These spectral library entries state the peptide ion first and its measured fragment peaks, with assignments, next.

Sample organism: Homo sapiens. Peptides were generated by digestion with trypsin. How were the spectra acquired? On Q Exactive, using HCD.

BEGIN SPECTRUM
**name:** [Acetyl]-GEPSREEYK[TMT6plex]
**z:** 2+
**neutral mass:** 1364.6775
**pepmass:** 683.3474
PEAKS
133.0430[9%]
157.0974[6%]
169.0604[6%]
173.1496[4%]
175.1191[6%]
185.0913[5%]
186.1531[4%]
199.1078[6%]
202.1188[4%]
214.3047[4%]
224.1017[4%]
227.1026[7%]
227.1135[4%]
230.1702[71%] = tag ion
248.1803[6%]
269.1244[5%]
291.3777[5%]
299.1716[5%]
324.1672[10%]
330.1095[5%]
352.3482[4%]
362.8930[4%]
365.4182[4%]
376.2755[55%] = y1
430.2502[11%]
447.7329[20%]
453.2073[9%]
468.7511[6%] = y5-NH3(2+)
539.3375[45%] = y2
541.2717[9%] = a5
543.3352[15%]
560.7948[23%] = y7-NH3(2+)
569.2662[15%] = b5
569.3070[71%] = y7(2+)
572.3973[29%]
582.2512[6%]
600.3561[21%]
604.3405[7%]
617.3832[9%]
650.3715[6%] = y3-H2O
668.3833[24%] = y3
670.3145[9%] = a6
674.3320[6%]
698.3046[7%] = b6
730.2856[7%]
779.4119[8%] = y4-H2O
779.5161[6%]
780.9302[8%]
797.4237[26%] = y4
799.3615[8%] = a7
827.3528[25%] = b7
980.4879[10%]
983.4958[11%]
1008.4251[34%]
1023.5292[9%] = y6-NH3
1120.5867[8%] = y7-NH3
1190.5344[6%]
1191.5331[6%]
1207.5562[23%]
1208.5593[70%]
1210.5573[45%]
1211.5664[100%]
1246.9475[5%]
1383.7856[6%]
END SPECTRUM
Certainty: high, 99%

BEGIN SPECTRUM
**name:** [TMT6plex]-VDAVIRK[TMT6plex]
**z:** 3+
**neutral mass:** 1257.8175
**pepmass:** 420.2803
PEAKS
120.0811[14%]
136.0758[4%]
143.1180[5%]
144.1149[2%]
149.0233[12%]
158.0924[6%]
173.1493[2%]
175.1191[18%]
176.1597[4%]
188.1598[9%]
229.1664[3%]
230.1703[100%] = tag ion
248.1808[23%]
253.1656[2%]
258.1782[4%] = y2-NH3(2+)
271.7024[6%]
286.1397[5%] = internal-DAV
301.2441[6%] = a1
307.6945[5%]
314.7215[5%] = y3-NH3(2+)
315.2586[2%]
329.2389[14%] = b1
331.2537[2%]
343.2546[4%]
360.2438[4%]
365.2381[4%]
367.2309[2%]
372.2824[3%]
376.2757[43%] = y1
407.7850[2%]
408.2869[43%] = y5(2+)
430.2862[3%]
442.2815[2%] = b6(2+)
443.2621[2%]
444.2658[60%] = b2
451.2873[70%]
458.3088[12%]
465.8013[10%] = y6(2+)
487.3082[6%] = a3
508.3116[4%]
515.3030[48%] = b3
515.3486[17%] = y2-NH3
542.3416[6%]
544.3416[5%]
545.3059[4%]
550.8534[19%]
551.3534[42%]
552.8574[27%]
586.3743[7%] = a4
597.3565[6%]
614.3711[31%] = b4
628.4348[22%] = y3-NH3
644.3739[2%]
658.4377[8%]
661.4490[4%]
727.4534[4%] = b5
743.4419[4%]
744.4376[7%]
746.4503[2%]
747.4495[6%]
913.5663[4%] = y6-NH3
942.5726[6%]
944.5717[12%]
950.5906[7%]
END SPECTRUM
Certainty: high, 99%